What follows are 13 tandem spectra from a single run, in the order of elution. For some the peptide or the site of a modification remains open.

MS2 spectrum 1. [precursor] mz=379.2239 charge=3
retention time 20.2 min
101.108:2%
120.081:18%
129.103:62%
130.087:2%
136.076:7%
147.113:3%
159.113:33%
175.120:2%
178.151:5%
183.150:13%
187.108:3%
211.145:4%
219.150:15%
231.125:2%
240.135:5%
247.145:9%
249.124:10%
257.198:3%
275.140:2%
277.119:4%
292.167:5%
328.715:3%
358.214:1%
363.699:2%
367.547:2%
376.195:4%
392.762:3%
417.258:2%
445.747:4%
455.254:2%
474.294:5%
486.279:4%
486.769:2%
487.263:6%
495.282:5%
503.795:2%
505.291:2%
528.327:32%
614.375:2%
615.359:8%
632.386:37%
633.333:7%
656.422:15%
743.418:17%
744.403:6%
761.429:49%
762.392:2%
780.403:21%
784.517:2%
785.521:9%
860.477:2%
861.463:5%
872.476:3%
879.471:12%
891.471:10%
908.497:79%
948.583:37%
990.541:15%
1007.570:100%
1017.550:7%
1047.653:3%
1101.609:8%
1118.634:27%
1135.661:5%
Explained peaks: 147.113 (y1), 417.258 (y3), 761.429 (y6), 908.497 (y7), 1007.570 (y8), 495.282 (b8++), 129.103 (y1-H2O), 130.087 (y1-NH3), 486.279 (y4-H2O), 743.418 (y6-H2O), 744.403 (y6-NH3), 891.471 (y7-NH3), 445.747 (y7-H2O++), 990.541 (y8-NH3), 211.145 (b2-NH3), 358.214 (b3-NH3), 486.769 (b8-NH3++), 101.108 (a1), 1135.661 (precursor), 219.150 (VF-CO internal), 247.145 (VF internal), 249.124 (FE-CO internal), 277.119 (FE internal), 120.081 (F immonium)
Top hit: KVFEKSRNK
Confidence: 99%
Intensity explained: 55%
From protein: Syntaxin-binding protein 5 (STXBP5, Q5T5C0)

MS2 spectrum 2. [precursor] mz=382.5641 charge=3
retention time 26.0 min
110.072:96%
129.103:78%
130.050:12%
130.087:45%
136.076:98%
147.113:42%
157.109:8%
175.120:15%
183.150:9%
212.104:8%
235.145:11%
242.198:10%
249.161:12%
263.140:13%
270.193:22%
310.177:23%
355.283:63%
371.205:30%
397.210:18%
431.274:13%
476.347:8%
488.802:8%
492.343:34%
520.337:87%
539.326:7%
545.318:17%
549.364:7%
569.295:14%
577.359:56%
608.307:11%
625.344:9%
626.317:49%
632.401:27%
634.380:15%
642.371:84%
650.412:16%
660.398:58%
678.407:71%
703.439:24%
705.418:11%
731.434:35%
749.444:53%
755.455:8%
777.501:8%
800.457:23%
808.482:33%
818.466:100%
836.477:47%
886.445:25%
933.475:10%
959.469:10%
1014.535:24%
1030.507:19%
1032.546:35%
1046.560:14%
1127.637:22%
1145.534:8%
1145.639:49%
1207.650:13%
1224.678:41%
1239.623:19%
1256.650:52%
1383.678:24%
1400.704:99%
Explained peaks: 175.120 (y1), 431.274 (y3), 545.318 (y4), 642.371 (y5), 755.455 (y6), 157.109 (y1-H2O), 625.344 (y5-NH3), 136.076 (Y immonium)
Top hit: KVYLPNKQR
Confidence: 90%
Intensity explained: 12%
From protein: Serine/threonine-protein kinase A-Raf (ARAF, P10398)
Probable co-eluting peptide: RIIHGTASYK (3+, m/z 382.55): 147.113 (y1), 270.193 (b2), 310.177 (y2), 397.210 (y3), 520.337 (b4), 569.295 (y5), 577.359 (b5), 626.317 (y6), 678.407 (b6), 749.444 (b7), 836.477 (b8)

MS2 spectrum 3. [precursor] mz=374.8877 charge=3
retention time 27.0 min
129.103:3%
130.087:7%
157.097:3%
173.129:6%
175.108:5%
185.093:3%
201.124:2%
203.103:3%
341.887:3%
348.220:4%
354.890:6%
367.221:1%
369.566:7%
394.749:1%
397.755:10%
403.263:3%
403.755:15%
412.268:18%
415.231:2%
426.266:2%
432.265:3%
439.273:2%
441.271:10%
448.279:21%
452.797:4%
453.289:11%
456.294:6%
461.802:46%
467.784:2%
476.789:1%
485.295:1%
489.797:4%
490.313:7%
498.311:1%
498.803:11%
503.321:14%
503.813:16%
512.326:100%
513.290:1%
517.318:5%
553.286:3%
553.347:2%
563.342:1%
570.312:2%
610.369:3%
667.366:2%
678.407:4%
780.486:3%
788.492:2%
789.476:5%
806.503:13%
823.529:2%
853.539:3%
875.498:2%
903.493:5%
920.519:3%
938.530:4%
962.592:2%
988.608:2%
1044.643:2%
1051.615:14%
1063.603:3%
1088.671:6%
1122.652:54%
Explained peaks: 456.294 (y4), 553.347 (y5), 610.369 (y6), 513.290 (b4), 570.312 (b5), 667.366 (b6), 920.519 (b8), 367.221 (b3-NH3), 553.286 (b5-NH3), 903.493 (b8-NH3), 485.295 (a4), 1122.652 (precursor)
Top hit: RRAEGPPRLA
Confidence: 90%
Intensity explained: 16%
From protein: Myeloid leukemia factor 2 (MLF2, Q15773)

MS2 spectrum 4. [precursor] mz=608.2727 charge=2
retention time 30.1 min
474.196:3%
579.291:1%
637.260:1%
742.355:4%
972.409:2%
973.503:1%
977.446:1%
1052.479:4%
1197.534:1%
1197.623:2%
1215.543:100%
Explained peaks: 579.291 (y5), 742.355 (y6), 972.409 (y8), 474.196 (b4), 637.260 (b5), 977.446 (b8), 1215.543 (precursor)
Top hit: SRDDYPSRGY
Confidence: 90%
Intensity explained: 92%

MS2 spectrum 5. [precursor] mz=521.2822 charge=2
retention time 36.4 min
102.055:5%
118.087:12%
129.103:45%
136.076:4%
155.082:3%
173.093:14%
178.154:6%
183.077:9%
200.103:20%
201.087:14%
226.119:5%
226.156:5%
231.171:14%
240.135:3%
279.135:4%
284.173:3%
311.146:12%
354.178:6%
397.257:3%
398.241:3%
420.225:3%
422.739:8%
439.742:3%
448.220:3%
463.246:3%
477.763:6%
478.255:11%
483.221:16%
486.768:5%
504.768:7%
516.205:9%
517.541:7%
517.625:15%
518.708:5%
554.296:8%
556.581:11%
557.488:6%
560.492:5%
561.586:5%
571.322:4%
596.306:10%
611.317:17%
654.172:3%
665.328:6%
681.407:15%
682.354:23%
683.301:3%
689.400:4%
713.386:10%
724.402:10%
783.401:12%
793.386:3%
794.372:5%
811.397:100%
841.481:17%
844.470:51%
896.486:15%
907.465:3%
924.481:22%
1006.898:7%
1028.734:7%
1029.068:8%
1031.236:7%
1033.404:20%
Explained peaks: 118.087 (y1), 231.171 (y2), 713.386 (y6), 841.481 (y7), 201.087 (b2), 554.296 (b5), 682.354 (b6), 811.397 (b7), 924.481 (b8), 183.077 (b2-H2O), 665.328 (b6-NH3), 793.386 (b7-H2O), 794.372 (b7-NH3), 173.093 (a2), 783.401 (a7), 896.486 (a8), 354.178 (PQQ internal), 483.221 (PQQE internal), 596.306 (PQQEL internal), 102.055 (E immonium)
Top hit: AEKPQQELV
Confidence: 99%
Intensity explained: 45%
From protein: Neuropeptide FF receptor 2 (NPFFR2, Q9Y5X5)

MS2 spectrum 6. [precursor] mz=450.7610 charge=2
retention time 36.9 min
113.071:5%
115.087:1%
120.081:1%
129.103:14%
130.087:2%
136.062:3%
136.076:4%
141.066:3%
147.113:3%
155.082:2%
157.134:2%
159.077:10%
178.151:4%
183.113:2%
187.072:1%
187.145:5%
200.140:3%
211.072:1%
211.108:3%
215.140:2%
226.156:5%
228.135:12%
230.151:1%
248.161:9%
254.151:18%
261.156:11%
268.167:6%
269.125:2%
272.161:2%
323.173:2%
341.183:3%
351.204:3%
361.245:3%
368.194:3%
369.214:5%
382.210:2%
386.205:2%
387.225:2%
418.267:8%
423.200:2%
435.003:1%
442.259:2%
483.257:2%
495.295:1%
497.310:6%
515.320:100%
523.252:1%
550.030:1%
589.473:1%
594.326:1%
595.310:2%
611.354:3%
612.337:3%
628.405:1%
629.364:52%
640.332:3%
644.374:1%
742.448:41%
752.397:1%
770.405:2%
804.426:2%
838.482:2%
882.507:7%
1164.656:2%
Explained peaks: 147.113 (y1), 248.161 (y2), 361.245 (y3), 418.267 (y4), 515.320 (y5), 629.364 (y6), 742.448 (y7), 159.077 (b2), 272.161 (b3), 386.205 (b4), 483.257 (b5), 129.103 (y1-H2O), 130.087 (y1-NH3), 230.151 (y2-H2O), 497.310 (y5-H2O), 611.354 (y6-H2O), 612.337 (y6-NH3), 141.066 (b2-H2O), 254.151 (b3-H2O), 368.194 (b4-H2O), 523.252 (b6-NH3), 155.082 (PG internal), 187.145 (TL-CO internal), 200.140 (LN-CO internal), 215.140 (TL internal), 228.135 (LN internal), 268.167 (PGL internal), 269.125 (NPG internal), 369.214 (PGLT internal), 382.210 (LNPG internal)
Top hit: GTLNPGLTK
Confidence: 99%
Intensity explained: 79%
From protein: Mastermind-like protein 1 (MAML1, Q92585)

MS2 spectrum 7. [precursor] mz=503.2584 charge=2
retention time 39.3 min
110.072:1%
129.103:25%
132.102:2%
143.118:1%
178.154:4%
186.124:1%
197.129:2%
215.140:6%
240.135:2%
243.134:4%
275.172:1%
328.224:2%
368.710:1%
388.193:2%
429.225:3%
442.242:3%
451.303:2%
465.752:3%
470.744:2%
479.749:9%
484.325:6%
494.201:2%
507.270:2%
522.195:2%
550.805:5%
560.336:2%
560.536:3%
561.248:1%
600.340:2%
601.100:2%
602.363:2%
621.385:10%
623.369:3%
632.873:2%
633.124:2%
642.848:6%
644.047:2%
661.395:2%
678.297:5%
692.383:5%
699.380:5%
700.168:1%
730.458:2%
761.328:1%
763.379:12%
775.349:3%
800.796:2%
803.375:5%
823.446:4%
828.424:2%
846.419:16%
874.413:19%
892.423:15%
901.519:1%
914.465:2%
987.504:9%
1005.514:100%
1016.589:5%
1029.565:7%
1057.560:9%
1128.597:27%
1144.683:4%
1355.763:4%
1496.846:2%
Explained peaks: 132.102 (y1), 328.224 (y3), 484.325 (y4), 621.385 (y5), 368.710 (y6++), 823.446 (y7), 522.195 (b5), 678.297 (b6), 775.349 (b7), 874.413 (b8), 494.201 (a5), 846.419 (a8), 1005.514 (precursor), 110.072 (H immonium)
Top hit: (pyro)-QASDHRPVL
Confidence: 90%
Intensity explained: 43%
From protein: Synaptojanin-2 (SYNJ2, O15056)

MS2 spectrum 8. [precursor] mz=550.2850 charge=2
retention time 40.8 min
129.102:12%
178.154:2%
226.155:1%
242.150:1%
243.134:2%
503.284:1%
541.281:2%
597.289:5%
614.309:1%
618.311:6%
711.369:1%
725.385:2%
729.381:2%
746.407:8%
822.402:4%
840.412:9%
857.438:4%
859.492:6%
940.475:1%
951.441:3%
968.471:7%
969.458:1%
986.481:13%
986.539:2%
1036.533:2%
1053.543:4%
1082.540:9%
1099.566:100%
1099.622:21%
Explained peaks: 503.284 (y4), 618.311 (y5), 746.407 (y6), 859.492 (y7), 597.289 (b5), 725.385 (b6), 840.412 (b7), 968.471 (b8), 242.150 (y2-H2O), 243.134 (y2-NH3), 729.381 (y6-NH3), 822.402 (b7-H2O), 951.441 (b8-NH3), 940.475 (a8), 541.281 (precursor-H2O++), 1099.566 (precursor)
Top hit: (pyro)-QEIKDKDQL
Confidence: 99%
Intensity explained: 68%
From protein: Spindle assembly abnormal protein 6 homolog (SASS6, Q6UVJ0)

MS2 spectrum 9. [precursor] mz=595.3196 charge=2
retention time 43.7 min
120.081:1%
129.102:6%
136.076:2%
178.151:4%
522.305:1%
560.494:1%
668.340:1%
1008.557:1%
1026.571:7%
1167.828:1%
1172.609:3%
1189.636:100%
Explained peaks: 522.305 (y4), 668.340 (b6), 1008.557 (b9), 1189.636 (precursor), 136.076 (Y immonium)
Top hit: RLPEGDALRY
Confidence: 60%

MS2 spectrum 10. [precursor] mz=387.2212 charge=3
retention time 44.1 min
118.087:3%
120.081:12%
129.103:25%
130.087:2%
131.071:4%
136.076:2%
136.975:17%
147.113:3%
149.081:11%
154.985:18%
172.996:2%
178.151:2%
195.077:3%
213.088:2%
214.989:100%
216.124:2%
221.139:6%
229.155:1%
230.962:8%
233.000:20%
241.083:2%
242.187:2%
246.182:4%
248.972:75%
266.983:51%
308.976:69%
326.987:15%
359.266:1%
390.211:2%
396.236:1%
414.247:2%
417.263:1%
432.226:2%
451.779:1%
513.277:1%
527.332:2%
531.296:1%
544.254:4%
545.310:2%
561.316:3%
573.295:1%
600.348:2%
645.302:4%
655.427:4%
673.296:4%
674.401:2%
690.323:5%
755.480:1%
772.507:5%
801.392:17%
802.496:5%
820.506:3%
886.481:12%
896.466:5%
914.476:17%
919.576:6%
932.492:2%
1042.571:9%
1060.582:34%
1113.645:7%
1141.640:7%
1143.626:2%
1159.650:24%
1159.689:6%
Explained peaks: 118.087 (y1), 246.182 (y2), 359.266 (y3), 772.507 (y6), 919.576 (y7), 241.083 (b2), 544.254 (b4), 673.296 (b5), 801.392 (b6), 914.476 (b7), 1042.571 (b8), 229.155 (y2-NH3), 755.480 (y6-NH3), 451.779 (y7-NH3++), 896.466 (b7-H2O), 513.277 (b8-NH3++), 213.088 (a2), 645.302 (a5), 886.481 (a7), 1159.650 (precursor), 120.081 (F immonium)
Top hit: (pyro)-QEFREKIKV
Confidence: 90%
Intensity explained: 21%
From protein: E3 ubiquitin-protein ligase TRIM13 (TRIM13, O60858)

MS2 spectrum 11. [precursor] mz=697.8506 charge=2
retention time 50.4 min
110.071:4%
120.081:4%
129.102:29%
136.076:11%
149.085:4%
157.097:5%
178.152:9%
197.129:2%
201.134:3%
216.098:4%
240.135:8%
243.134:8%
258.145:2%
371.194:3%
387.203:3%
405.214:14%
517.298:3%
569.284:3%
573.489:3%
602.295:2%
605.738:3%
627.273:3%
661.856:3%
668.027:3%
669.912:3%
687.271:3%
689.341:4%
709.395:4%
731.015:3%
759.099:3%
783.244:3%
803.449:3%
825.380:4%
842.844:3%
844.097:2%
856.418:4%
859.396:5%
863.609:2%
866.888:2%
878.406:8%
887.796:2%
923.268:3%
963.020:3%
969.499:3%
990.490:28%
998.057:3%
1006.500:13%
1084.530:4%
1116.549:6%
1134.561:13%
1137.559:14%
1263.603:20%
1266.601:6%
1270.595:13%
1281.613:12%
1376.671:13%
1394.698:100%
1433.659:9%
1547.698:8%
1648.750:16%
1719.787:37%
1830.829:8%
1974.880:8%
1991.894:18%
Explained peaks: 517.298 (y4), 990.490 (y8), 1137.559 (y9), 569.284 (y9++), 1266.601 (y10), 258.145 (b2), 405.214 (b3), 878.406 (b7), 1006.500 (b8), 1134.561 (b9), 1263.603 (b10), 243.134 (y2-H2O), 371.194 (y3-H2O), 240.135 (b2-H2O), 387.203 (b3-H2O), 1116.549 (b9-H2O), 689.341 (precursor-NH3++), 1394.698 (precursor), 602.295 (PNFDK internal), 120.081 (F immonium)
Top hit: KEFPNFDKQEL
Confidence: 99%
Intensity explained: 48%
From protein: SWI/SNF-related matrix-associated actin-dependent regulator of chromatin subfamily A containing DEAD/H box 1 (SMARCAD1, Q9H4L7)

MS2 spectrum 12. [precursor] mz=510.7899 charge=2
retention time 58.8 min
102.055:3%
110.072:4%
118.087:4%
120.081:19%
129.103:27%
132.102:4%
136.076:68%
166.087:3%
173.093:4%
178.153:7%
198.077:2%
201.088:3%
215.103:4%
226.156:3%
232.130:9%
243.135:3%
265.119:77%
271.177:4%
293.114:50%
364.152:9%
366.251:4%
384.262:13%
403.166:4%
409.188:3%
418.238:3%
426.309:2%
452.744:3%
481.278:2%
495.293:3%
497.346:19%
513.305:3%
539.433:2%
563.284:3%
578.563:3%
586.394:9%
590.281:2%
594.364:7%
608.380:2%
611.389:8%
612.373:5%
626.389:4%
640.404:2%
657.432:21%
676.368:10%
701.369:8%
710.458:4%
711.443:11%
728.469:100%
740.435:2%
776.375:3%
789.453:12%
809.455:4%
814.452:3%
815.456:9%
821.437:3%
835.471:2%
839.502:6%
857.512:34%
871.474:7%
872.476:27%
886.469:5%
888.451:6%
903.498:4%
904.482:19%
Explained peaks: 118.087 (y1), 232.130 (y2), 586.394 (y5), 657.432 (y6), 728.469 (y7), 857.512 (y8), 293.114 (b2), 364.152 (b3), 563.284 (b5), 676.368 (b6), 789.453 (b7), 903.498 (b8), 215.103 (y2-NH3), 640.404 (y6-NH3), 711.443 (y7-NH3), 839.502 (y8-H2O), 886.469 (b8-NH3), 265.119 (a2), 173.093 (EA-CO internal), 201.088 (EA internal), 271.177 (AAK internal), 384.262 (AAKL internal), 426.309 (AKLL internal), 102.055 (E immonium), 136.076 (Y immonium)
Top hit: YEAAKLLNV
Confidence: 99%
Intensity explained: 65%
From protein: Growth arrest and DNA damage-inducible protein GADD45 alpha (GADD45A, P24522)

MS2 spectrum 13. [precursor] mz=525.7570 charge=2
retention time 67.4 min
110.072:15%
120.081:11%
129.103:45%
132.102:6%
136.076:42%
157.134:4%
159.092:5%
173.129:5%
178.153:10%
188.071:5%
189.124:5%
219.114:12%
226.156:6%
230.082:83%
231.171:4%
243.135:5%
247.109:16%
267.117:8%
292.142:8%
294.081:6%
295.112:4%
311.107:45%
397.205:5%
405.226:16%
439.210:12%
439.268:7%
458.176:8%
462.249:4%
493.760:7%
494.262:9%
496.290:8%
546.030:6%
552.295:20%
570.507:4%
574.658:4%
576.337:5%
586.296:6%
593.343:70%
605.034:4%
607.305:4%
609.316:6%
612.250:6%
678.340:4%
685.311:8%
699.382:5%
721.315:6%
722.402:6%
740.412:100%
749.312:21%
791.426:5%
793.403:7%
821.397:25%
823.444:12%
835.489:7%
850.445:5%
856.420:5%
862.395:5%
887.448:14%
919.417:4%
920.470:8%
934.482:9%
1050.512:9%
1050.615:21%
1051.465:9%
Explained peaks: 132.102 (y1), 189.124 (y2), 439.268 (y4), 496.290 (y5), 593.343 (y6), 740.412 (y7), 887.448 (y8), 311.107 (b2), 458.176 (b3), 612.250 (b5), 749.312 (b6), 862.395 (b7), 919.417 (b8), 823.444 (y8-CH4SO), 247.109 (b2-CH4SO), 685.311 (b6-CH4SO), 721.315 (a6), 493.760 (precursor-CH4SO++), 1050.512 (precursor), 267.117 (M(ox)F-CO internal), 292.142 (PGH internal), 295.112 (M(ox)F internal), 405.226 (PGHL internal), 439.210 (FPGH internal), 462.249 (PGHLG internal), 110.072 (H immonium), 120.081 (F immonium), 136.076 (Y immonium)
Top hit: YM(ox)FPGHLGL
Confidence: 99%
Intensity explained: 56%
From protein: Putative protein MSS51 homolog, mitochondrial (MSS51, Q4VC12)

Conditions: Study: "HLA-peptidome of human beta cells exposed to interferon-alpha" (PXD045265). Organism of origin: Homo sapiens. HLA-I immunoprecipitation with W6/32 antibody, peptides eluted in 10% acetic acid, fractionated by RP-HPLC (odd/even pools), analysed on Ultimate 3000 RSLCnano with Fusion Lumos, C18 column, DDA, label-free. Recorded for this sample: strain: ECN90 beta-cell line; material: pancreatic beta cells; treatment: interferon-alpha; fraction: even HPLC fractions pool. These are peptides measured without any protease digest.